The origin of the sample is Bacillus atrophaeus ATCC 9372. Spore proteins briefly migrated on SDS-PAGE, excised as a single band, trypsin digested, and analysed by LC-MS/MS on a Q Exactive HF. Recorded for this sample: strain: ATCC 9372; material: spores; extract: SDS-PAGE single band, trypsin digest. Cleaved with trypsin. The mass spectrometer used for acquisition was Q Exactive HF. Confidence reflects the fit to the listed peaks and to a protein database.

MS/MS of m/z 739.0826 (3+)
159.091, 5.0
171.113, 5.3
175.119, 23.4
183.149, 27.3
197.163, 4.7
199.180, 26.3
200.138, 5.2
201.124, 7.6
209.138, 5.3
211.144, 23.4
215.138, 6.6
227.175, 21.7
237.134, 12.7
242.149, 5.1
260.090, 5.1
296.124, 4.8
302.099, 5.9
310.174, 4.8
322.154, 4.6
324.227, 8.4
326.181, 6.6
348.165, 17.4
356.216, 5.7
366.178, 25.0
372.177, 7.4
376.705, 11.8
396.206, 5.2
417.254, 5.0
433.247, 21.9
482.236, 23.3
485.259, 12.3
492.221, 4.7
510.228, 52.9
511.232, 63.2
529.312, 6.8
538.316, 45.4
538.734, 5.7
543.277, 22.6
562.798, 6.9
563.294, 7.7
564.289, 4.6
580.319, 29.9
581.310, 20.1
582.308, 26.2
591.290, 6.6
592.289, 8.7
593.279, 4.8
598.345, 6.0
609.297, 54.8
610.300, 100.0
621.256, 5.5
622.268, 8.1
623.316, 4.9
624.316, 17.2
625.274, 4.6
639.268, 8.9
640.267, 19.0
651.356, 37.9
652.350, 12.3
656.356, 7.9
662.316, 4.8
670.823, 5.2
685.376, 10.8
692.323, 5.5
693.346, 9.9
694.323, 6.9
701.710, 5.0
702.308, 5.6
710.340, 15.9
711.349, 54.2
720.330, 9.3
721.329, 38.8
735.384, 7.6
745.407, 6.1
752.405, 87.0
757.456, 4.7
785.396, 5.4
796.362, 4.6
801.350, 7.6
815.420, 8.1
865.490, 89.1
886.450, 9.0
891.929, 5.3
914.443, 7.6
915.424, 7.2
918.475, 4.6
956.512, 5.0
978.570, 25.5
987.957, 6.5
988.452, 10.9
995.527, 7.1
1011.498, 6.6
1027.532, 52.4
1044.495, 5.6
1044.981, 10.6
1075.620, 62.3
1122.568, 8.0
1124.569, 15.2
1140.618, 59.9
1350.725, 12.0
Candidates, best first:
- LLEELKADDIPILTAYNKR 99%
Modified residues: none
Elemental formula: C100H167N25O31
Precursor error: -0.0 ppm
Explained intensity: 44%
Precursor neutral mass: 2214.226 Da
Order not shown by the fragments: A7-D9, N17-K18
Peaks accounted for: 175.119 (y1); 183.149 (IP-CO internal); 199.180 (a2); 200.138 (KA internal); 211.144 (IP internal); 215.138 (LT internal); 227.175 (b2); 302.099 (ADD internal); 324.227 (IPI internal); 326.181 (y5++); 356.216 (b3); 372.177 (LEE internal); 376.705 (y6++); 417.254 (y3); 433.247 (y7++); 485.259 (b4); 529.312 (y9-H2O++); 538.316 (y9++); 563.294 (y4-NH3); 580.319 (y4); 598.345 (b5); 651.356 (y5); 735.384 (y6-NH3); 745.407 (y13++); 752.405 (y6); 865.490 (y7); 978.570 (y8); 1027.532 (b9); 1075.620 (y9); 1140.618 (b10)